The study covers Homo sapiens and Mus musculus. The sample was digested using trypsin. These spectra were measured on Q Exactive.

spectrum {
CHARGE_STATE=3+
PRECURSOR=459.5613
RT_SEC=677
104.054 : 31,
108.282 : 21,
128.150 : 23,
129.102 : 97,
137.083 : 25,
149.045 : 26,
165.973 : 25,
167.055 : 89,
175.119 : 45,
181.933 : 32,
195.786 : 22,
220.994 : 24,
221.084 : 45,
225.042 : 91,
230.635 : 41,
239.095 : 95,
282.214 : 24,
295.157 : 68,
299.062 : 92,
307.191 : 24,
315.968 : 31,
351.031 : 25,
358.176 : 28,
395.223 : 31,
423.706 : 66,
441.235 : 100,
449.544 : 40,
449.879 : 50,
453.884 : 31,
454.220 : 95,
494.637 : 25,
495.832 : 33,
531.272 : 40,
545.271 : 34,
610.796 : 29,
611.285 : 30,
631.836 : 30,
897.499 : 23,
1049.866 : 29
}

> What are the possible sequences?
MRKDQEERER, probability 0.99

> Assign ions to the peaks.
295.157,y4++
423.706,y6++
175.119,y1
230.635,y3++
531.272,b4
545.271,y8++
104.054,imm. M
453.884,parent-NH3+++

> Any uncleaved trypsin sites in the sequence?
Count: 3. Location: after R2, K3 and R8.

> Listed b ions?
b4.